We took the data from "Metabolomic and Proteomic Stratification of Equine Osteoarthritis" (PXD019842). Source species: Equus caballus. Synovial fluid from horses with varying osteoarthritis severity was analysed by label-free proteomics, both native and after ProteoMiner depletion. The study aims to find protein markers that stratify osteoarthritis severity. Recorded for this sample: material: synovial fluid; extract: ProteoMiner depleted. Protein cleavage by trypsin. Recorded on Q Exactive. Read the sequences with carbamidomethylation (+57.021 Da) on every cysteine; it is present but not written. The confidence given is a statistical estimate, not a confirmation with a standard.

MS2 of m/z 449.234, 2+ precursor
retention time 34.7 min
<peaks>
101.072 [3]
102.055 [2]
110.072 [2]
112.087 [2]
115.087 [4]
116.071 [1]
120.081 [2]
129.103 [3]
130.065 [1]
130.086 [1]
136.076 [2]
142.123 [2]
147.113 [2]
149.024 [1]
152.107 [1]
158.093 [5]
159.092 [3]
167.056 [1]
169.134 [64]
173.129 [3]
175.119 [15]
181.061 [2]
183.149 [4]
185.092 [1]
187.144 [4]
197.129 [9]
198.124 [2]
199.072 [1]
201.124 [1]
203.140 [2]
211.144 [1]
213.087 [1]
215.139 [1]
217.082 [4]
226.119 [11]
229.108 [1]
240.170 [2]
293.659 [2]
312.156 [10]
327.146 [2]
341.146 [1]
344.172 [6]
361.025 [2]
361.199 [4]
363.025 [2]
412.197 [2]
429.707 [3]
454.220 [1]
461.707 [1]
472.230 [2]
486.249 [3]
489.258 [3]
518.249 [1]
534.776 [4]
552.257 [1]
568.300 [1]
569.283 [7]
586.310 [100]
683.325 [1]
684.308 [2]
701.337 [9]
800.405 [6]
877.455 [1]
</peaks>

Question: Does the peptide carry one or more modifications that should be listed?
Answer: No modifications to list.

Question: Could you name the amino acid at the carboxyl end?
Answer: Arginine, i.e. R.

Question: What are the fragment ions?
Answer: y1 +R = 175.12, y2 +W = 361.20, y3 +Q = 489.26, y4 +P = 586.31, y4++ = 293.66, y5 +D = 701.34, y6 +V = 800.41, b2 +PV = 197.13, b3 +D = 312.16, y1-NH3 = 158.09, y2-NH3 = 344.17, y3-NH3 = 472.23, y4-H2O = 568.30, y4-NH3 = 569.28, y5-H2O = 683.33, y5-NH3 = 684.31, a2 = 169.13, DP-CO internal = 185.09, PQ-CO internal = 198.12, DP internal = 213.09, PQ internal = 226.12, DPQ internal = 341.15, PQW internal = 412.20, Imm-Q = 101.07, Imm-R-NH3 = 112.09, Imm-W = 159.09

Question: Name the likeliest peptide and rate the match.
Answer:
  PVDPQWR 0.99

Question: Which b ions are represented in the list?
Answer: b2 and b3.

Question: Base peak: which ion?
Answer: For m/z 586.310, the assignment is y4: the last 4 residues (PQWR), charge 1+.

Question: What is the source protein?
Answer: Serpin family D member 1 (SERPIND1, F7BM31), residues 36 to 42.